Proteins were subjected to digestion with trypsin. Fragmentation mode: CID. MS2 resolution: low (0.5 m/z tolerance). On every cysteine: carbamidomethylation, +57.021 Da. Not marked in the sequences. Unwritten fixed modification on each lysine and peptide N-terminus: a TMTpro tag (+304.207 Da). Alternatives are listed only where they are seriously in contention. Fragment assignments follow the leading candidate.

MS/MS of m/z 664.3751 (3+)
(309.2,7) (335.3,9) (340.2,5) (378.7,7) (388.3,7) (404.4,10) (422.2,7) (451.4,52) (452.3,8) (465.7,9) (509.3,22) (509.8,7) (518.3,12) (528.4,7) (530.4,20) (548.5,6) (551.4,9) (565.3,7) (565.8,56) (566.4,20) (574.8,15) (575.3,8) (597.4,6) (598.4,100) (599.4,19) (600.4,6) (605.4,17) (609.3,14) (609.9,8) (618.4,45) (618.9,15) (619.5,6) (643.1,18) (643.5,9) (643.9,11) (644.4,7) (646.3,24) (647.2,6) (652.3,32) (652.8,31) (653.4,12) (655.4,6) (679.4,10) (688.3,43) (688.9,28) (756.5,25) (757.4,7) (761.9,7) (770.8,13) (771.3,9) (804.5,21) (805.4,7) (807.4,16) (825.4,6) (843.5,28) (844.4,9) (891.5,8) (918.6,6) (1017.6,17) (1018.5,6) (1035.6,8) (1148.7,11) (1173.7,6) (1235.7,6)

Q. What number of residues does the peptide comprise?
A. Its length is 13 residues.

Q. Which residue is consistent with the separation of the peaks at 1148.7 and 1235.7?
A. A residue mass of 87.0, that of serine (S), matches the observed gap of 87.0.

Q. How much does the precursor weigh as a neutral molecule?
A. 1990.103 Da, obtained as 3 × (m/z − 1.00728).

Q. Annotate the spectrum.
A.
598.4 → y2
565.8 → b8-H2O^2
451.4 → y1
618.4 → b9^2 or b3
688.3 → b11-H2O^2
652.8 → b10-H2O^2
843.5 → y5
756.5 → y4
804.5 → b4
599.4 → y2 iso1
1017.6 → b7-H2O
574.8 → b8^2
609.3 → b9-H2O^2
770.8 → b12^2
518.3 → b7^2
1148.7 → b8
404.4 → b1
335.3 → y3^2
465.7 → b6-H2O^2
844.4 → y5 iso1
1035.6 → b7
452.3 → y1 iso1
891.5 → b5
761.9 → b12-H2O^2
757.4 → y4 iso1
805.4 → b4 iso1
422.2 → y5^2
378.7 → y4^2
825.4 → y5-H2O
1235.7 → b9
1018.5 → b7-H2O iso1

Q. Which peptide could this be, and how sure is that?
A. VTLWSGSLSSAM[Oxidation]K
Match probability: 0.99
Alternative assignments: none

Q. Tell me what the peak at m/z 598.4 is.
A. m/z 598.4 is y2: the last 2 residues (MK), charge 1+.

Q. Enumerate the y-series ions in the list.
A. y1, y2, y3, y4 and y5.